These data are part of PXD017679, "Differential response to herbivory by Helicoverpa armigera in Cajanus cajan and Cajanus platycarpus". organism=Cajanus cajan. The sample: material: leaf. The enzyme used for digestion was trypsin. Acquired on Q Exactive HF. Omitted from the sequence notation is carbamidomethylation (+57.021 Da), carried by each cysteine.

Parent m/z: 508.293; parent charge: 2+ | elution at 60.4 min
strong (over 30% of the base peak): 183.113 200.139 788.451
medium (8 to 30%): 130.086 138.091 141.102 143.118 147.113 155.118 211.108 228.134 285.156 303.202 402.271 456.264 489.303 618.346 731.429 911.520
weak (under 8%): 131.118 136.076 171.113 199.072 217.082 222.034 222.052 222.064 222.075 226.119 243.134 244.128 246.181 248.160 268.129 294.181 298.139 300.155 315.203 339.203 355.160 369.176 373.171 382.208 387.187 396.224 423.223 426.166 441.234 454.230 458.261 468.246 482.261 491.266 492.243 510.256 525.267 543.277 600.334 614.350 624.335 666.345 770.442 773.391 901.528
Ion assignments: y1 = 147.113, y2 = 246.181, y3 = 303.202, y4 = 402.271, y5 = 489.303, y6 = 618.346, y7 = 731.429, y8 = 788.451, y9 = 901.528, b2 = 228.134, b3 = 285.156, y1-NH3 = 130.086, y6-H2O = 600.334, y8-H2O = 770.442, b2-NH3 = 211.108, b3-NH3 = 268.129, b5-NH3 = 510.256, a2 = 200.139, internal LG-CO = 143.118, internal LG = 171.113, internal ES-H2O = 199.072, internal ES = 217.082, internal SVG-H2O = 226.119, internal LE = 243.134, internal SVG = 244.128, internal GLE = 300.155, internal ESVG = 373.171, internal GLES = 387.187
Top hit: NLGLESVGVK, 99%
Mods: none; Elemental formula: C44H78N12O15; Calculated monoisotopic mass: 1014.5710 Da; Cleavages seen: 9 of 9; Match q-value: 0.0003; From protein: Glutathione reductase (KK1_029054, A0A151S302); Protein positions: 339-348; Protein's organism: Cajanus cajan; Measured neutral mass: 1014.571 Da; Residues the ladder does not order: none